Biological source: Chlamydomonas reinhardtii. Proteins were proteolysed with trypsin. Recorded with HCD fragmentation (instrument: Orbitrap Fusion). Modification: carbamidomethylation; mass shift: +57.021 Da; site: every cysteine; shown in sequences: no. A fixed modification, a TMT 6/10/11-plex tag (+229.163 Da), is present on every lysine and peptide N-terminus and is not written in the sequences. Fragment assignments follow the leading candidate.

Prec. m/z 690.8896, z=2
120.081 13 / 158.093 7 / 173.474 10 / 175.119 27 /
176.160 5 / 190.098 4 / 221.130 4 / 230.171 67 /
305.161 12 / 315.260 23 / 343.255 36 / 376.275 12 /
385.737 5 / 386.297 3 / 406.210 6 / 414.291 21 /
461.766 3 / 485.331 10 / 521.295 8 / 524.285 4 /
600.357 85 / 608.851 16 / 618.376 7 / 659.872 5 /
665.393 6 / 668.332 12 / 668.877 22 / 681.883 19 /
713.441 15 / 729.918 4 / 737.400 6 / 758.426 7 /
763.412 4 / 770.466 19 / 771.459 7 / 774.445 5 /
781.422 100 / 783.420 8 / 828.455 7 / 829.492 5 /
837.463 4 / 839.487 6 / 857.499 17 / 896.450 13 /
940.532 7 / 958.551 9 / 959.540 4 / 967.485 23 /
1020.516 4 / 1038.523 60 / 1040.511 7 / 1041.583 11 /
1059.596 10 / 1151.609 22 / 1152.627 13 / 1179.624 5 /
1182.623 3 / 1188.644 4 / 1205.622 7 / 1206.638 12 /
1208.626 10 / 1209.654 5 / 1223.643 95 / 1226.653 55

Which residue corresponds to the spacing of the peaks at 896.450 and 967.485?
Measured gap 71.035 versus residue mass 71.037: a match to alanine (A).

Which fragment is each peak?
120.08 Imm-F; 158.09 y1-NH3; 175.12 y1; 230.17 tag ion; 305.16 y2-NH3; 315.26 a1; 343.26 b1; 386.30 a2; 406.21 y3-NH3; 414.29 b2; 485.33 b3; 524.29 y4; 600.36 b4; 668.33 y6; 681.88 prec-H2O^2; 713.44 b5; 763.41 y7-H2O; 770.47 b6; 781.42 y7; 839.49 b7-H2O; 857.50 b7; 896.45 y8; 940.53 b8-H2O; 958.55 b8; 967.49 y9; 1020.52 y10-H2O; 1038.52 y10; 1041.58 b9-H2O; 1059.60 b9; 1188.64 b10-H2O

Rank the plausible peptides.
LAADIGSTTFR
Confidence in the match: confident, 99%